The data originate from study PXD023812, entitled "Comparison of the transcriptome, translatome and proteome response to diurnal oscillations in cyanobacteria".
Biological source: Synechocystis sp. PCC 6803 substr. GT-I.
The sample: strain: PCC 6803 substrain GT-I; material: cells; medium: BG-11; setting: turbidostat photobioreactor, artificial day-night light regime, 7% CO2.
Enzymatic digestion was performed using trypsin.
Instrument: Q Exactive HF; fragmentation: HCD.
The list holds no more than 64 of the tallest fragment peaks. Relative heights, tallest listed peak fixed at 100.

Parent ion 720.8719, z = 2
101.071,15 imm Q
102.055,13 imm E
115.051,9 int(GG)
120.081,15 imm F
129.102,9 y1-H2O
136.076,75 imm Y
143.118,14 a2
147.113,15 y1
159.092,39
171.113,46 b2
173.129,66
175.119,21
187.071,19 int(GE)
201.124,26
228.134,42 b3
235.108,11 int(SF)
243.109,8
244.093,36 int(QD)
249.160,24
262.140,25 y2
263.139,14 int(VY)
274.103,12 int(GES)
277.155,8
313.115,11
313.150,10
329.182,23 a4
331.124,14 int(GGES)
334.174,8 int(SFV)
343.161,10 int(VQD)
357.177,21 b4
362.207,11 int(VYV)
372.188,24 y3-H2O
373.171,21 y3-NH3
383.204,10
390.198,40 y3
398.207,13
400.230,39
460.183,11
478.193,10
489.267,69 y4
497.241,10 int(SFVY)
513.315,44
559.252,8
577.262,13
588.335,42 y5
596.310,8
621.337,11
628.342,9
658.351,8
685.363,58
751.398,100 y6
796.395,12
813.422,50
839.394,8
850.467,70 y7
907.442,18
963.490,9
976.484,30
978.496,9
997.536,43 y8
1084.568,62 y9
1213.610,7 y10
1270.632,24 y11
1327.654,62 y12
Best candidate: IGGESFVYVVQDK
Reliability: firm, 99%
Modifications: none; Calculated mass: 1439.7296 Da; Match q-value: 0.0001; Observed mass: 1439.729 Da; Residues whose order the peaks leave open: none